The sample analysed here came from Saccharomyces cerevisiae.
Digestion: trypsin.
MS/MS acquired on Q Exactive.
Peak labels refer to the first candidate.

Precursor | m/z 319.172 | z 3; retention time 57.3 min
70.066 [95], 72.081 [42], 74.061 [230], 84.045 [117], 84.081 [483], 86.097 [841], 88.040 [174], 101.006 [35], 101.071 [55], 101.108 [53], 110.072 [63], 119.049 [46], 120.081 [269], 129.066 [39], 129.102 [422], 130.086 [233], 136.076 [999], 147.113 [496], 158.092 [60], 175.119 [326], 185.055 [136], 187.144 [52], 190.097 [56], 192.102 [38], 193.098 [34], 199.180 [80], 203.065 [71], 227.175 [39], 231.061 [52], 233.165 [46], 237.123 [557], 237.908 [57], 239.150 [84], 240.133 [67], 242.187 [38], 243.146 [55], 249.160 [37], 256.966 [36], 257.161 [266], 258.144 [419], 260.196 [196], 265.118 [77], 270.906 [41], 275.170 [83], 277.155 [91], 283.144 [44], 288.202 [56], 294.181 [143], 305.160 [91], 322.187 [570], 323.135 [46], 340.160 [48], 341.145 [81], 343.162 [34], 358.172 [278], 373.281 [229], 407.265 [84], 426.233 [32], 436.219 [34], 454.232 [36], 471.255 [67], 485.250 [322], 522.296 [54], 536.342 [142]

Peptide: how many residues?
7 amino acid residues.

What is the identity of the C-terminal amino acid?
It is arginine (R).

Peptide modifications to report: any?
None to report.

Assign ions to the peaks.
175.12	y1+
322.19	y2+
485.25	y3+
243.15	b2+
358.17	b3+
471.26	b4+
158.09	y1-NH3+
305.16	y2-NH3+
340.16	b3-H2O+
341.15	b3-NH3+
454.23	b4-NH3+
101.11	a1+
249.16	int(LY-CO)
277.16	int(LY)
343.16	int(NDL)
84.08	imm K-NH3
86.10	imm L/I
88.04	imm D
120.08	imm F
136.08	imm Y

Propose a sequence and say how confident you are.
- KNDLYFR, probability 99%

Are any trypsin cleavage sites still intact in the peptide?
1 altogether: after K1.

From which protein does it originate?
Nuclear cap-binding protein complex subunit 1 (STO1, P34160), residues 578 to 584.

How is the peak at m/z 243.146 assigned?
The ion at m/z 243.146 is b2+, corresponding to the first 2 residues (KN), charge 1+.